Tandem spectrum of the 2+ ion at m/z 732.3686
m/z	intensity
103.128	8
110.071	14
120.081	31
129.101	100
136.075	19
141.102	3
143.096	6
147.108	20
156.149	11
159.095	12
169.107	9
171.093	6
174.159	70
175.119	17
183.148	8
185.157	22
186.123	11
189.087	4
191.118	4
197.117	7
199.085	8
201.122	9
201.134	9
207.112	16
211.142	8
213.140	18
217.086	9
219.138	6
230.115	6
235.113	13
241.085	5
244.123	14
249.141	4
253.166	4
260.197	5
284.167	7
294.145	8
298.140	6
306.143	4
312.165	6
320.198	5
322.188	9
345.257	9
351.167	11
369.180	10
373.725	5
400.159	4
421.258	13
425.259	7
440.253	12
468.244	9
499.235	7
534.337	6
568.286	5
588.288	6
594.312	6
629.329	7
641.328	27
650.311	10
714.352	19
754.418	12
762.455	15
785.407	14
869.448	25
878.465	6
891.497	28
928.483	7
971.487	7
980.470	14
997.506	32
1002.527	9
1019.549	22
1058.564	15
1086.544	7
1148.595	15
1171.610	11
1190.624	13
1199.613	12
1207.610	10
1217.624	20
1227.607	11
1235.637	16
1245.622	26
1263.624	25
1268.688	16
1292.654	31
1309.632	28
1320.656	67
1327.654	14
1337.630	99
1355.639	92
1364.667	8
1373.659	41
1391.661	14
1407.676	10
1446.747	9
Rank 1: VSEEQEDLIVFR - high, 90%
Formula: C64H102N16O23
Calculated monoisotopic mass: 1462.7304 Da
Precursor mass error: -5.3 ppm
Bonds covered: 9 of 11
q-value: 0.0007
Order taken from the database: S2-E3, D7-L8
Peak labels: y1 = 175.119, y2 = 322.188, y3 = 421.258, y4 = 534.337, y6 = 762.455, y7 = 891.497, y8 = 1019.549, y9 = 1148.595, y11 = 1364.667, y8-NH3 = 1002.527, b3-H2O = 298.140, imm. F = 120.081

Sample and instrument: Proteolysis: trypsin.